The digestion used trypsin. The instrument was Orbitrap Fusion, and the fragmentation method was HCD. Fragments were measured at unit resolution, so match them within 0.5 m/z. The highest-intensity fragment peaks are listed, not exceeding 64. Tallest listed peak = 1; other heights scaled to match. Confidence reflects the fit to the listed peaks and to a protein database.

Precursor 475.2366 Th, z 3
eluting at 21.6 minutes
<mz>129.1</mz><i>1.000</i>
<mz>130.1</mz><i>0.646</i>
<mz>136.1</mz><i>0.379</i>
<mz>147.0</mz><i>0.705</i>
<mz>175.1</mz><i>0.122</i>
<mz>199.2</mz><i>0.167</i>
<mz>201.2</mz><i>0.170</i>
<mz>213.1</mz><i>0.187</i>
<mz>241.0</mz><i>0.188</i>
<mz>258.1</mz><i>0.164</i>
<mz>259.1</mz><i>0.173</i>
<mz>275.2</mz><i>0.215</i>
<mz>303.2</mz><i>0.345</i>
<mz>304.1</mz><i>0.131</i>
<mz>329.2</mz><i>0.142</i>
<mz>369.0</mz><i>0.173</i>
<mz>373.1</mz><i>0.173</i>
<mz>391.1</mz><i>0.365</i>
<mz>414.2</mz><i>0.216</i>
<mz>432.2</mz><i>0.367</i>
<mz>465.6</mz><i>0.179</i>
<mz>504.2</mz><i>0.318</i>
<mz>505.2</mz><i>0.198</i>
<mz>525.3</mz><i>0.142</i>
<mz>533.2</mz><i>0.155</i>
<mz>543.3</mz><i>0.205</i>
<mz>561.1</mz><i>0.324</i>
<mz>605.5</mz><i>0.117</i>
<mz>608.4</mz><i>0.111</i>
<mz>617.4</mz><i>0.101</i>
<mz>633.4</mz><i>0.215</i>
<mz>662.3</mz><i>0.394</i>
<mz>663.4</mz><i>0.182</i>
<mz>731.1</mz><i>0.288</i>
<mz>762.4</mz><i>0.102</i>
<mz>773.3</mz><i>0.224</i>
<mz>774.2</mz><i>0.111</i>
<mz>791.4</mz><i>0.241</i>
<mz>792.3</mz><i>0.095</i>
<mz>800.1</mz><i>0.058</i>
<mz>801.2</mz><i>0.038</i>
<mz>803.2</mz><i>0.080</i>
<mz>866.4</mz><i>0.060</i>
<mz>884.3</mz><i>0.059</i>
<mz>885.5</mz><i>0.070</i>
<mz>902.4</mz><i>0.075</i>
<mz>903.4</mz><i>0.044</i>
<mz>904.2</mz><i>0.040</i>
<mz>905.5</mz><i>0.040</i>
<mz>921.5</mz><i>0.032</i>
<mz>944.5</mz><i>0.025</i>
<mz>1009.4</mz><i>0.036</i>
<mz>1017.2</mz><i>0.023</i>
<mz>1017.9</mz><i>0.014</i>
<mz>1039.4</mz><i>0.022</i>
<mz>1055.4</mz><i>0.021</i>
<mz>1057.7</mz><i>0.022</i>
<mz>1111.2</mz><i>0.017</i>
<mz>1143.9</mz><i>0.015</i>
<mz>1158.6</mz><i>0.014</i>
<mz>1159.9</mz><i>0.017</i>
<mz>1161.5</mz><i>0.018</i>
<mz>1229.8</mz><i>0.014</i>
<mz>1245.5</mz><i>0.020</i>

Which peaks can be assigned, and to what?
147.0 is y1 +K | 303.2 is y3 +GV | 432.2 is y4 +E | 662.3 is y6 +TE | 791.4 is y7 +E | 391.1 is b3 +KFD | 504.2 is b4 +L | 633.4 is b5 +E | 762.4 is b6 +E | 129.1 is y1-18 | 414.2 is y4-18 | 543.3 is y5-18 | 773.3 is y7-18 | 902.4 is y8-18 | 258.1 is b2-18 | 259.1 is b2-17 | 561.1 is y5 or b9^2 | 663.4 is y6 iso1 | 774.2 is y7-18 iso1 | 792.3 is y7 iso1

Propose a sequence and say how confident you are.
KFDLEETEEGVK, probability 0.99

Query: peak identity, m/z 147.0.
You are looking at y1 at m/z 147.0, which corresponds to the last residue (K), charge 1+.